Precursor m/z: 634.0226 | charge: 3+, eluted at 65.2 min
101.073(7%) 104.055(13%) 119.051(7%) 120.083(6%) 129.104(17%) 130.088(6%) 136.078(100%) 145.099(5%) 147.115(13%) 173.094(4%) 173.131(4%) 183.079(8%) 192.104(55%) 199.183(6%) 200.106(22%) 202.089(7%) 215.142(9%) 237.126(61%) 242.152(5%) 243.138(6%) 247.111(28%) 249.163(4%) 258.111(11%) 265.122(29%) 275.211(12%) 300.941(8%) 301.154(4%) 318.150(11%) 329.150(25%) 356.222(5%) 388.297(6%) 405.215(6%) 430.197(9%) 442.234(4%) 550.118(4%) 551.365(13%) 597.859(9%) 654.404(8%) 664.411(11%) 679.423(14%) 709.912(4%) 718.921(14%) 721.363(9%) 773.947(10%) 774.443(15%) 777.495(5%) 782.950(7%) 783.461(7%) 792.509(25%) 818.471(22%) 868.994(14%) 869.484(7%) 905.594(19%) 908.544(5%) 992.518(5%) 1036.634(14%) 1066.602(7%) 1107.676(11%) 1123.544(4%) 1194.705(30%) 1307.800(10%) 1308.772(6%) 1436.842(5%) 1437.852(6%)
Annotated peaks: no ion series assigned
Assignment: no reliable match

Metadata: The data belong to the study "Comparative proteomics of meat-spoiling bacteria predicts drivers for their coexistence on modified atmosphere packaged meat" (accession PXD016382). Sample details: material: bacterial cells; medium: meat simulation medium; time: exponential growth phase. Proteolysis: trypsin. MS instrument: Q Exactive HF-X | fragmentation: HCD.